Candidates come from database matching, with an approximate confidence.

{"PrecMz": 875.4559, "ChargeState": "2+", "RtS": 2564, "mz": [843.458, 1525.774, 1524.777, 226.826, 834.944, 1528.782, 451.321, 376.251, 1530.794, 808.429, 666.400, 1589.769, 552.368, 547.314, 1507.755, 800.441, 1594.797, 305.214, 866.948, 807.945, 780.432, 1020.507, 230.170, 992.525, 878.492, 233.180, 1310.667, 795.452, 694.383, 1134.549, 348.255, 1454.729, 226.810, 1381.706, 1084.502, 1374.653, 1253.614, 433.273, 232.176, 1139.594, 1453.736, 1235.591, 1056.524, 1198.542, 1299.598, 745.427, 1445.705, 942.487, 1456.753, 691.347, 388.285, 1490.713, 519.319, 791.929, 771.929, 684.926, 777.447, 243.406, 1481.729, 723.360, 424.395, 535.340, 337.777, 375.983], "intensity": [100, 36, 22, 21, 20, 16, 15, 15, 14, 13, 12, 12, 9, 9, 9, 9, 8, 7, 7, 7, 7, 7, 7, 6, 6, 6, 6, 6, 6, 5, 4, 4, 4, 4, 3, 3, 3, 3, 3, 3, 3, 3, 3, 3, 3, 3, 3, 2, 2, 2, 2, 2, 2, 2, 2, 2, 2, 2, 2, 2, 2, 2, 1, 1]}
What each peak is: 305.214 intact tag; 348.255 a1; 376.251 b1; 433.273 b2; 451.321 y1; 519.319 a3; 535.340 y2-NH3; 547.314 b3; 552.368 y2; 694.383 b4; 777.447 y4-H2O; 780.432 a5; 795.452 y4; 808.429 b5; 843.458 p-CH4SO++; 866.948 p-NH3++; 878.492 y5-CH4SO; 942.487 y5; 992.525 y6-CH4SO; 1020.507 b7-CH4SO; 1056.524 y6; 1084.502 b7; 1134.549 b8-CH4SO; 1139.594 y7-CH4SO; 1198.542 b8; 1235.591 b9-CH4SO; 1299.598 b9; 1310.667 y9-CH4SO; 1374.653 y9
Best match: [TMTpro]-AGNFNM[Oxidation]ENTK[TMTpro], 99%
Modified residues: a TMTpro tag on the N-terminus, oxidation on M6 and a TMTpro tag on K10
Monoisotopic mass: 1748.9013 Da
Matched intensity: 51%
From protein: Protein translocase subunit SecD (secD, Q6MKZ2)
Organism: Bdellovibrio bacteriovorus
Observed mass: 1748.897 Da
Order not shown by the fragments: none

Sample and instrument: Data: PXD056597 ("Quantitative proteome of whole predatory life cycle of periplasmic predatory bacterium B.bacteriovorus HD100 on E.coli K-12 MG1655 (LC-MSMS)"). In terms of species, the sample is from Bdellovibrio bacteriovorus HD100. Conditions of this sample: strain: HD100 and K-12 MG1655; material: cell pellet; genotype: wild type; medium: Ca/HEPES buffer. Protein cleavage by trypsin. The data come from Orbitrap Fusion Lumos.